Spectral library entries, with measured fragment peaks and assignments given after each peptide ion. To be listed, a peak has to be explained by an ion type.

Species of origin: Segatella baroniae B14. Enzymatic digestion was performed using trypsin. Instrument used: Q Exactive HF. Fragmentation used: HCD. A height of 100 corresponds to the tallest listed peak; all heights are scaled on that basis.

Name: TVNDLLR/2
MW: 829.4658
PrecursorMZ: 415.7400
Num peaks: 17
72.081 11 imm V
74.061 7 a1
86.097 19 imm L/I
87.056 2 imm N
158.092 1 y1-NH3
173.128 100 a2
175.119 11 y1
201.123 13 b2
230.077 2 ND internal
271.176 2 y2-NH3
288.203 3 y2
343.161 4 NDL internal
401.287 11 y3
516.314 5 y4
613.331 4 y5-NH3
630.357 33 y5
729.423 2 y6
Chance of being right: 0.99

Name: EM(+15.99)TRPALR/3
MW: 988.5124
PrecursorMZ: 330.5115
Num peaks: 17
70.066 51 imm P
84.045 52 imm E-H2O
86.097 25 imm L/I
102.056 13 a1
112.087 17 imm R-NH3
175.119 40 y1
213.087 37 b2-CH4SO
228.650 25 y4++
259.075 19 b2-H2O
288.203 18 y2
306.701 58 y5++
348.219 64 y6-H2O++
357.224 100 y6++
359.240 32 y3
398.743 14 y7-CH4SO++
430.741 19 y7++
456.292 97 y4
Chance of being right: 0.99

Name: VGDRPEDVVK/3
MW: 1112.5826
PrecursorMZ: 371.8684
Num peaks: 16
84.045 11 imm E-H2O
84.081 76 imm K-NH3
102.055 12 imm E
129.103 100 a2
130.086 42 y1-NH3
147.113 60 y1
157.097 34 b2
244.129 14 a3
246.182 13 y2
329.157 6 GDR internal
345.249 6 y3
421.737 7 y7++
507.765 53 y9++
769.349 44 b7
840.424 11 a8
868.414 20 b8
Chance of being right: 0.99

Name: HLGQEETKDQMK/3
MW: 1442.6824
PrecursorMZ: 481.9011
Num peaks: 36
101.071 9 imm Q
102.055 25 imm E
104.053 8 imm M
110.072 100 imm H
129.102 55 y1-H2O
130.086 27 y1-NH3
147.113 31 y1
186.088 12 GQ internal
223.155 54 a2
230.150 7 TK internal
244.092 13 DQ internal
251.150 65 b2
260.141 6 y2-H2O
278.152 11 y2
290.162 6 b3-H2O
308.172 7 b3
375.695 11 y6++
388.200 9 y3-H2O
406.212 11 y3
408.235 6 a4
431.205 8 y7-H2O++
436.231 33 b4
475.899 9 parent-H2O+++
476.231 10 parent-H2O+++ isotope
519.748 15 b9++
521.238 42 y4
565.273 41 b5
597.279 18 y10++
649.333 23 y5
653.818 15 y11++
694.311 24 b6
750.381 30 y6
795.363 10 b7
861.419 7 y7-H2O
879.426 12 y7
1008.464 14 y8
Chance of being right: 0.99